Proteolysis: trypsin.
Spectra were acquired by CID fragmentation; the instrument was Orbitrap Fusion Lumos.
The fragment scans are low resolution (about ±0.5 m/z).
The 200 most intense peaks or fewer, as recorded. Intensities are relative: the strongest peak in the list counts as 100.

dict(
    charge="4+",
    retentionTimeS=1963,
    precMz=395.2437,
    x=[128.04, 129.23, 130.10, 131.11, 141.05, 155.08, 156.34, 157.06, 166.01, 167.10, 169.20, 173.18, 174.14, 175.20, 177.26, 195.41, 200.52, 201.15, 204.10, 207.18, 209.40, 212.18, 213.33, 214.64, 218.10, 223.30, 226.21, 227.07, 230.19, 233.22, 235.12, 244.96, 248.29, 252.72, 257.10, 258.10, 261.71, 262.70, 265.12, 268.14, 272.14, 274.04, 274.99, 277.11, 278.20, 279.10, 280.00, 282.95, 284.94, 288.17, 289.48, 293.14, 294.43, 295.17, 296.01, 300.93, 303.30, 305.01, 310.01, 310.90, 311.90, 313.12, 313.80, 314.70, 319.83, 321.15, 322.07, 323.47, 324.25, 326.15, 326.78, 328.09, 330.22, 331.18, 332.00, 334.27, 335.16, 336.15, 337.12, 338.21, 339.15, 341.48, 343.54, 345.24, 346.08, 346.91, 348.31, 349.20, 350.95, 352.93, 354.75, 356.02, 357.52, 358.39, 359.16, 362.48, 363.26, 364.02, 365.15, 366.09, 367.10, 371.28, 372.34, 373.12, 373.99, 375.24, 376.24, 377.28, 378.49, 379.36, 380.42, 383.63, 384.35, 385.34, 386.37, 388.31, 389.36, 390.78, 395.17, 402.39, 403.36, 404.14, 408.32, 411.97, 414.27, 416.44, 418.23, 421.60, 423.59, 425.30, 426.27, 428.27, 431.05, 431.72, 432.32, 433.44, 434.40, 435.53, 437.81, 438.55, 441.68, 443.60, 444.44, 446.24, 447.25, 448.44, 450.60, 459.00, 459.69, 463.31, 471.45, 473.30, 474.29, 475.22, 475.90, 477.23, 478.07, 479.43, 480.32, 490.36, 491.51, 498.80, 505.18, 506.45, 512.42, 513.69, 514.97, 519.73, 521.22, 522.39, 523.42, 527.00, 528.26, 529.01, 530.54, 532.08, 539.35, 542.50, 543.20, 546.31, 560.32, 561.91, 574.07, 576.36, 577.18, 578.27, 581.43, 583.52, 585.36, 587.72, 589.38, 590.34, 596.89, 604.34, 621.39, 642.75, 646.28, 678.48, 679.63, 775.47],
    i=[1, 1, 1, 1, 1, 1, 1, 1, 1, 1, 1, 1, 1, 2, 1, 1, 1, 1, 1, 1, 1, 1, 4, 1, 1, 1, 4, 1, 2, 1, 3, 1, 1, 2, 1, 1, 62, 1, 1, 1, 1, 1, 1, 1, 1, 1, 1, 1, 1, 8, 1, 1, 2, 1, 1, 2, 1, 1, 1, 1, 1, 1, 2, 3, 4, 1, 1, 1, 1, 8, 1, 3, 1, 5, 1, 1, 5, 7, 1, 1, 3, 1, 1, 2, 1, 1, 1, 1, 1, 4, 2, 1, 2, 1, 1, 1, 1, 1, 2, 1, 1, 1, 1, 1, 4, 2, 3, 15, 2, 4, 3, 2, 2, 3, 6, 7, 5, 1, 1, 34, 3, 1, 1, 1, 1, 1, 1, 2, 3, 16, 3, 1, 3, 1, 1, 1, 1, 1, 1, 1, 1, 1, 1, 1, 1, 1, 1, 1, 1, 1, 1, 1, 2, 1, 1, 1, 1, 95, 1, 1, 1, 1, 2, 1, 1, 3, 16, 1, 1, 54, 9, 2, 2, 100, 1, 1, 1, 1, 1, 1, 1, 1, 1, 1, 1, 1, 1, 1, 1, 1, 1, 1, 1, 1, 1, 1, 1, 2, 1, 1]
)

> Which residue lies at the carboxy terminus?
Arginine (R).

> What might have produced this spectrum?
[TMT6plex]-DTK[TMT6plex]PGVPHIR
Assignment confidence: confident, 99%

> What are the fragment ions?
y2: 288.17
y3: 425.30
y4: 522.39
y4(2+): 261.71
y7(2+): 388.31
b3(2+): 402.39
b5(2+): 479.43
b6(2+): 529.01
y3 isotope: 426.27
y4 isotope: 523.42

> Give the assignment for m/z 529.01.
What appears at m/z 529.01 is b6(2+), namely the first 6 residues (DTKPGV), charge 2+.

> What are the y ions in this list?
y2, y3, y4 and y7.